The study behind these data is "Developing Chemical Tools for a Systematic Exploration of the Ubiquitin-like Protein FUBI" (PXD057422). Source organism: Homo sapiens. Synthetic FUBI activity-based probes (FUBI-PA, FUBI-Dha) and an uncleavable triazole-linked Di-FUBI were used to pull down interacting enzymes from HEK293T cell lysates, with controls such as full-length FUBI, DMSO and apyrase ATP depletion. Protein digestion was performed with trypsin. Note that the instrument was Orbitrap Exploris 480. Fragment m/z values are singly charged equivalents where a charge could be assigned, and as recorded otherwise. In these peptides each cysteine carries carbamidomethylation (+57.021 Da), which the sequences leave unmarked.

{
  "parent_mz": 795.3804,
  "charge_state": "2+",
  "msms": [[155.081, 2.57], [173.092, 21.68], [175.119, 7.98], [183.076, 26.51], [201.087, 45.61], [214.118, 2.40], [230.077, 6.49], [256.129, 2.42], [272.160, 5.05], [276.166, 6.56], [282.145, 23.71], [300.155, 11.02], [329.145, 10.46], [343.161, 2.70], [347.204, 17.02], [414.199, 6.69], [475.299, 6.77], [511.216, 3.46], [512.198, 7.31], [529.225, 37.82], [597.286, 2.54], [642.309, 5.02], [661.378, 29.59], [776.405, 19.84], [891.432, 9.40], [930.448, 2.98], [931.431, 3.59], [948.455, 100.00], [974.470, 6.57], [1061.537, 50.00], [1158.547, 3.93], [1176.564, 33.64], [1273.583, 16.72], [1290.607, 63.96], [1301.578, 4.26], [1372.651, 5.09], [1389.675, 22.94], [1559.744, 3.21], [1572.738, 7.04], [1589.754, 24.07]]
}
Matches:
  [+26.0157]-SSVNDIGDDWKATR (confidence 0.85)
Mods: an acetaldehyde adduct on the N-terminus
Precursor mass error: -1.2 ppm
Intensity explained: 96%
Bonds covered: 12 of 13
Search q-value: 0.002
Taxon: Gallus gallus
Observed mass: 1588.746 Da
Order not shown by the fragments: S1-S2
Peak labels: 173.092 (a2) | 175.119 (y1) | 183.076 (b2-H2O) | 201.087 (b2) | 214.118 (internal VN) | 230.077 (internal ND) | 272.160 (a3) | 276.166 (y2) | 282.145 (b3-H2O) | 300.155 (b3) | 329.145 (internal VND) | 343.161 (internal NDI) | 347.204 (y3) | 414.199 (b4) | 475.299 (y4) | 511.216 (b5-H2O) | 512.198 (b5-NH3) | 529.225 (b5) | 642.309 (b6) | 661.378 (y5) | 776.405 (y6) | 891.432 (y7) | 930.448 (y8-H2O) | 931.431 (y8-NH3) | 948.455 (y8) | 1061.537 (y9) | 1158.547 (y10-H2O) | 1176.564 (y10) | 1273.583 (y11-NH3) | 1290.607 (y11) | 1372.651 (y12-NH3) | 1389.675 (y12) | 1589.754 (prec)